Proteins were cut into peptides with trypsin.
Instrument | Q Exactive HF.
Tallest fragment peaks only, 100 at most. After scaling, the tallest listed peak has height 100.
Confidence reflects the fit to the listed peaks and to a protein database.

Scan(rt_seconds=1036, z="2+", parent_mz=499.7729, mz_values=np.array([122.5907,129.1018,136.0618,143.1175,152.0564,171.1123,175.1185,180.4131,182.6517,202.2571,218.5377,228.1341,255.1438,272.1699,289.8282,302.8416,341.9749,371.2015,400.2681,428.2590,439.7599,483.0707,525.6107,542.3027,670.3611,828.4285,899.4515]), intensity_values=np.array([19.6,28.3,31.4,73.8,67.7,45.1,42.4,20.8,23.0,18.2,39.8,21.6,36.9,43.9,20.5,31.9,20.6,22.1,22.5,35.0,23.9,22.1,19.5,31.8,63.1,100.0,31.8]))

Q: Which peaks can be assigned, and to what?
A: 175.1185 (y1 +R) | 272.1699 (y2 +P) | 428.2590 (y4 +GV) | 542.3027 (y5 +N) | 670.3611 (y7 +GA) | 828.4285 (y9 +GT) | 171.1123 (b2 +VA) | 228.1341 (b3 +G) | 255.1438 (y2-NH3) | 143.1175 (a2)

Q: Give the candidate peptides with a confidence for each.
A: VAGTGANGVPR
Assignment confidence: very strong, 99%

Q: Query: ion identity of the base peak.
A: m/z 828.4285 = y9; the last 9 residues (GTGANGVPR), charge 1+.

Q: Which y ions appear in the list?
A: y1, y2, y4, y5, y7 and y9.

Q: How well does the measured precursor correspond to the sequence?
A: We calculate m/z 499.7725, so the error is +0.8 ppm.

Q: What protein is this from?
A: Peroxidase (PROFUN_02873, A0A2P6NRY4, Planoprotostelium fungivorum), residues 228 to 238.